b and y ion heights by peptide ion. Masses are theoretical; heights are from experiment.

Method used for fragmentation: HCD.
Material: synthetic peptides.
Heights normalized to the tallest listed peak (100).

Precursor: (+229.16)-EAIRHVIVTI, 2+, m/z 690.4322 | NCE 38
132.102 [6.0] "y(1)"
233.150 [16.0] "y(2)"
332.218 [3.0] "y(3)"
359.213 [13.0] "b(1)"
418.751 [20.0] "b(5)++"
430.250 [9.0] "b(2)"
468.285 [67.0] "b(6)++"
511.329 [14.0] "y(9)++"
524.827 [100.0] "b(7)++"
543.334 [8.0] "b(3)"
574.361 [75.0] "b(8)++"
624.885 [27.0] "b(9)++"
699.435 [10.0] "b(4)"
836.494 [3.0] "b(5)"
837.531 [3.0] "y(7)"
935.562 [8.0] "b(6)"
950.615 [3.0] "y(8)"
1021.652 [13.0] "y(9)"
1048.646 [7.0] "b(7)"
1147.715 [3.0] "b(8)"

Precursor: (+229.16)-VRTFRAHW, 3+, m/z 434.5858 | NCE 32
205.097 [100.0] "y(1)"
243.174 [66.6] "b(2)++"
293.697 [12.1] "b(3)++"
329.239 [27.3] "b(1)"
342.156 [45.4] "y(2)"
413.193 [21.2] "y(3)"
445.282 [87.8] "b(5)++"
480.801 [93.9] "b(6)++"
549.330 [96.9] "b(7)++"
716.363 [18.2] "y(5)"
817.410 [39.4] "y(6)"

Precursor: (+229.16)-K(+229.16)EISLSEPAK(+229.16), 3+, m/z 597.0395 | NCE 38
224.160 [1.0] "y(2)++"
272.686 [26.0] "y(3)++"
294.218 [4.0] "b(1)++"
358.739 [42.0] "b(2)++"
376.276 [30.0] "y(1)"
415.281 [23.0] "b(3)++"
447.313 [20.0] "y(2)"
458.797 [50.0] "b(4)++"
515.339 [30.0] "b(5)++"
544.366 [100.0] "y(3)"
558.855 [43.0] "b(6)++"
623.376 [50.0] "b(7)++"
671.903 [7.0] "b(8)++"
673.408 [11.0] "y(4)"
707.421 [3.0] "b(9)++"
716.471 [6.0] "b(2)"
760.440 [20.0] "y(5)"
829.555 [4.0] "b(3)"
873.524 [6.0] "y(6)"
916.587 [5.0] "b(4)"
960.556 [9.0] "y(7)"
1029.671 [3.0] "b(5)"
1073.640 [3.0] "y(8)"
1116.703 [3.0] "b(6)"
1202.683 [1.0] "y(9)"
1245.745 [6.0] "b(7)"

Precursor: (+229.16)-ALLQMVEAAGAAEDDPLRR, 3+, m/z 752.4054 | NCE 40
175.119 [30.0] "y(1)"
222.656 [1.0] "y(3)++"
271.182 [100.0] "y(4)++"
301.207 [15.0] "b(1)"
328.696 [6.0] "y(5)++"
331.220 [1.0] "y(2)"
386.209 [1.0] "y(6)++"
414.291 [25.0] "b(2)"
444.304 [2.0] "y(3)"
486.249 [1.0] "y(8)++"
527.375 [29.0] "b(3)"
541.357 [27.0] "y(4)"
550.278 [1.0] "y(10)++"
585.797 [1.0] "y(11)++"
621.315 [2.0] "y(12)++"
655.434 [61.0] "b(4)"
786.474 [38.0] "b(5)"
885.543 [10.0] "b(6)"
1014.586 [9.0] "b(7)"
1085.623 [4.0] "b(8)"
1099.549 [2.0] "y(10)"
1156.660 [2.0] "b(9)"
1170.586 [1.0] "y(11)"
1213.681 [1.0] "b(10)"
1241.623 [1.0] "y(12)"

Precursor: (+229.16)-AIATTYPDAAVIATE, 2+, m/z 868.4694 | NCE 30
148.060 [7.7] "y(1)"
249.108 [15.4] "y(2)"
301.207 [3.3] "b(1)"
320.145 [3.3] "y(3)"
414.291 [4.4] "b(2)"
433.229 [3.3] "y(4)"
485.328 [5.5] "b(3)"
532.298 [7.7] "y(5)"
586.376 [8.8] "b(4)"
603.335 [46.1] "y(6)"
687.424 [22.0] "b(5)"
850.487 [100.0] "b(6)"
1062.567 [7.7] "b(8)"
1133.604 [8.8] "b(9)"
1204.641 [22.0] "b(10)"
1303.710 [14.3] "b(11)"
1416.794 [3.3] "b(12)"

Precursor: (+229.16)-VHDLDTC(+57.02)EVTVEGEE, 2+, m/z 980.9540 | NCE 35
148.060 [13.0] "y(1)"
277.103 [3.0] "y(2)"
329.239 [8.0] "b(1)"
334.124 [3.0] "y(3)"
463.167 [4.0] "y(4)"
466.298 [12.0] "b(2)"
535.761 [22.0] "b(7)++"
581.324 [33.0] "b(3)"
600.282 [100.0] "b(8)++"
649.816 [17.0] "b(9)++"
694.409 [14.0] "b(4)"
700.340 [7.0] "b(10)++"
809.435 [38.0] "b(5)"
910.483 [19.0] "b(6)"
1070.514 [9.0] "b(7)"
1199.556 [22.0] "b(8)"
1298.625 [8.0] "b(9)"
1399.672 [2.0] "b(10)"